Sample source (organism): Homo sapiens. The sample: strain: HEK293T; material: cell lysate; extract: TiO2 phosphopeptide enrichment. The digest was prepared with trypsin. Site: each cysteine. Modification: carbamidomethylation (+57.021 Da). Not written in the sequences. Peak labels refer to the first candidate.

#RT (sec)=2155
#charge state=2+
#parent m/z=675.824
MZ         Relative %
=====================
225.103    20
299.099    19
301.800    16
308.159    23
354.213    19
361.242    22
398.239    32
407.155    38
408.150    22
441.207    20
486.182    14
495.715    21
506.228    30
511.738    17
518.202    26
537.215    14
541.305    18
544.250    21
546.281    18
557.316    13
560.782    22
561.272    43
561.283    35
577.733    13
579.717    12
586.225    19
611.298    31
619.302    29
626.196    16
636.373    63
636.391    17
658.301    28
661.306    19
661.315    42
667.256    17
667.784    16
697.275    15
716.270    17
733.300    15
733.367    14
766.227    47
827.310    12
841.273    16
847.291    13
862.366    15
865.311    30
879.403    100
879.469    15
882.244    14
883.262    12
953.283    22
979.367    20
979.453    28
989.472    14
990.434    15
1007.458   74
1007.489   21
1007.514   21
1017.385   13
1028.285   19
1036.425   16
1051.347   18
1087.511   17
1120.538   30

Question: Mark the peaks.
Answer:
361.242 → y3
636.373 → y5
879.403 → y6
1007.458 → y7
1120.538 → y8
560.782 → y8 2+
611.298 → y9 2+
862.366 → y6-NH3
990.434 → y7-NH3
495.715 → y7-NH3 2+
586.225 → int. TLQY[Phospho]

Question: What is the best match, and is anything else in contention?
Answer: ETLQY[Phospho]FQTLK (0.99)

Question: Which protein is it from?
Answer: Geranylgeranyl transferase type-2 subunit alpha (RABGGTA, Q92696), residues 403 to 412.